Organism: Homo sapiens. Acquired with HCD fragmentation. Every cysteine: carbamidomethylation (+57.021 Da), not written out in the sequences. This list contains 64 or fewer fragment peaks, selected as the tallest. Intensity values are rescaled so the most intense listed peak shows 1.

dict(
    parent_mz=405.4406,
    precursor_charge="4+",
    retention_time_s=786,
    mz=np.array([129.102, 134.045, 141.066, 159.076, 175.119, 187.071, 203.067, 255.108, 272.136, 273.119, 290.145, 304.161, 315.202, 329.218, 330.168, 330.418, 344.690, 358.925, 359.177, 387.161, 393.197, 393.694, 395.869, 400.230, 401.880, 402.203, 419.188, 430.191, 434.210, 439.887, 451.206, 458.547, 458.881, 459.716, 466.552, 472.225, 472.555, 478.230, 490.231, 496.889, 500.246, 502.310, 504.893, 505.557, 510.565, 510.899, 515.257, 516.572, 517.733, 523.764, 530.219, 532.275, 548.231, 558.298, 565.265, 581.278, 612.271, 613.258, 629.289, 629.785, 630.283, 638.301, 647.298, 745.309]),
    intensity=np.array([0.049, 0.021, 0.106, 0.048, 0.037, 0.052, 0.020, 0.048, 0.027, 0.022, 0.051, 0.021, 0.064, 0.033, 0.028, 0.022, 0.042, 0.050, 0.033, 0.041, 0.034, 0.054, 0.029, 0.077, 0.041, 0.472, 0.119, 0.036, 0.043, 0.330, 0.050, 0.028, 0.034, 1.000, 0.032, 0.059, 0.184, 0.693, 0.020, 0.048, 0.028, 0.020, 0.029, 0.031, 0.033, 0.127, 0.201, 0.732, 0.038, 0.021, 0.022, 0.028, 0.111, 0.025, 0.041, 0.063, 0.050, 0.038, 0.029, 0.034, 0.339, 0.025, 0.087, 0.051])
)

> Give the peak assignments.
134.045 is y1 +D; 290.145 is y2 +R; 419.188 is y3 +E; 548.231 is y4 +E; 647.298 is y5 +V; 402.203 is y6++ +R; 459.716 is y7++ +D; 581.278 is y9++ +KD; 439.887 is y10+++ +R; 330.168 is y10++++; 478.230 is y11+++ +D; 358.925 is y11++++; 516.572 is y12+++ +D; 187.071 is b2 +AD; 272.136 is y2-H2O; 273.119 is y2-NH3; 530.219 is y4-H2O; 629.289 is y5-H2O; 393.197 is y6-H2O++; 393.694 is y6-NH3++; 451.206 is y7-NH3++; 159.076 is a2; 387.161 is internal DDR; 400.230 is internal DRK; 500.246 is internal DRVE; 515.257 is internal DDRK; 330.418 is y10++++ iso1; 359.177 is y11++++ iso1

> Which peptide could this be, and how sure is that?
  ADDRKDDRVEERD 0.99